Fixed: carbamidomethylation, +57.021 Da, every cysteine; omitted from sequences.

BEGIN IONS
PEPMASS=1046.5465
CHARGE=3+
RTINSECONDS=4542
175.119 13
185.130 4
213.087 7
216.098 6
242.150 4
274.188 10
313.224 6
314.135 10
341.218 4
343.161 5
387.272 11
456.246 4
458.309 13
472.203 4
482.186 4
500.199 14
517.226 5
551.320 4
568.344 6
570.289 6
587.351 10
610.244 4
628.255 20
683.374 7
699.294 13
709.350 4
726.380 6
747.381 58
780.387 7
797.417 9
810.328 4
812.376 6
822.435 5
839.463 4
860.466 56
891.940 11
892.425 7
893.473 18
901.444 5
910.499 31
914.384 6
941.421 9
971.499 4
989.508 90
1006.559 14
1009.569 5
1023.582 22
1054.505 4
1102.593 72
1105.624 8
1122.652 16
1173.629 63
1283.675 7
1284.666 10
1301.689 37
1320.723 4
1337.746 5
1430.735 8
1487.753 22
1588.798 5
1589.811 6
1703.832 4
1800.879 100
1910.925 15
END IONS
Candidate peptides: {"ALGVNIDNLLVSQPDTGEQALEICEALVR": "99%"}
Modified residues: only the fixed ones
Chemical formula: C134H225N37O47S
Cleavages seen: 25 of 28
Observed mass: 3136.618 Da
Order taken from the database: A1-L2, N5-I6, S12-Q13
Fragment matches: 175.119 -> y1, 185.130 -> b2, 213.087 -> int. PD, 216.098 -> int. SQ, 242.150 -> b3, 274.188 -> y2, 313.224 -> a4, 314.135 -> int. PDT, 341.218 -> b4, 343.161 -> int. NID, 387.272 -> y3, 456.246 -> int. IDNL, 458.309 -> y4, 500.199 -> int. PDTGE, 551.320 -> b6-17, 568.344 -> b6, 587.351 -> y5, 628.255 -> int. PDTGEQ, 683.374 -> b7, 747.381 -> y6, 780.387 -> b8-17, 797.417 -> b8, 860.466 -> y7, 891.940 -> y16-18(2+), 892.425 -> y16-17(2+), 893.473 -> b9-17, 910.499 -> b9, 971.499 -> y8-18, 989.508 -> y8, 1006.559 -> b10-17, 1023.582 -> b10, 1102.593 -> y9, 1105.624 -> b11-17, 1122.652 -> b11, 1173.629 -> y10, 1283.675 -> y11-18, 1284.666 -> y11-17, 1301.689 -> y11, 1320.723 -> b13-17, 1337.746 -> b13, 1430.735 -> y12, 1487.753 -> y13, 1588.798 -> y14, 1589.811 -> y14 iso1, 1703.832 -> y15, 1800.879 -> y16, 1910.925 -> y17-18

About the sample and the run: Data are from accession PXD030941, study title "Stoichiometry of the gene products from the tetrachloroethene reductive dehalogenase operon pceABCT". Digestion was done with trypsin. Acquired on Orbitrap Exploris 480.